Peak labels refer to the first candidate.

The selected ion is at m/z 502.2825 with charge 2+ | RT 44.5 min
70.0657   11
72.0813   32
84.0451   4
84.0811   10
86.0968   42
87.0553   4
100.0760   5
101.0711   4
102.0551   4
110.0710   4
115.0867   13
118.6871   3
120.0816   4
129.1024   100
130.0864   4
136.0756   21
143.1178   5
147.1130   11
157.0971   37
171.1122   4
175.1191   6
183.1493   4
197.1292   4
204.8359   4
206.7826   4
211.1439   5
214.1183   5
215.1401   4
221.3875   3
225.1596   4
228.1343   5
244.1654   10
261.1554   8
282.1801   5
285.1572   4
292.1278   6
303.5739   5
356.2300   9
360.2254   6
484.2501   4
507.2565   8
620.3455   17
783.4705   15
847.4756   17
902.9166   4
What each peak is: 147.1130 (y1+); 261.1554 (y2+); 360.2254 (y3+); 507.2565 (y4+); 620.3455 (y5+); 847.4756 (y8+); 157.0971 (b2+); 214.1183 (b3+); 130.0864 (y1-NH3+); 783.4705 (y8-CH4SO+); 129.1024 (a2+); 143.1178 (internal GI-CO); 171.1122 (internal GI); 228.1343 (internal GGI); 72.0813 (imm V); 84.0811 (imm K-NH3); 86.0968 (imm L/I); 87.0553 (imm N)
Leading candidate: GVGGIIM[Oxidation]VNK (prob. 99%)
Molecular formula: C43H78N12O13S
Explained intensity: 67%
Bond coverage: 7 of 9
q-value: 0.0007
Source protein: Isoaspartyl peptidase/L-asparaginase (ASRGL1, Q32LE5)
Protein positions: 261-270
Protein's organism: Bos taurus
Observed mass: 1002.550 Da
Residues the ladder does not order: G1-V2, G4-I5

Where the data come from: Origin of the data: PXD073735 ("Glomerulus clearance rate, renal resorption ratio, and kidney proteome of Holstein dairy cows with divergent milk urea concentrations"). This one is from Bos taurus. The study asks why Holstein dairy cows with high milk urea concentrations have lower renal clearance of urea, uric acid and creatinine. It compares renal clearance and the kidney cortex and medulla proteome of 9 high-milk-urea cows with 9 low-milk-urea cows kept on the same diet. Conditions of this sample: strain: German Holstein; material: kidney cortex and medulla; medium: total mixed ration, 15% crude protein. The protease here was trypsin. Mass spectrometer used: Q Exactive HF.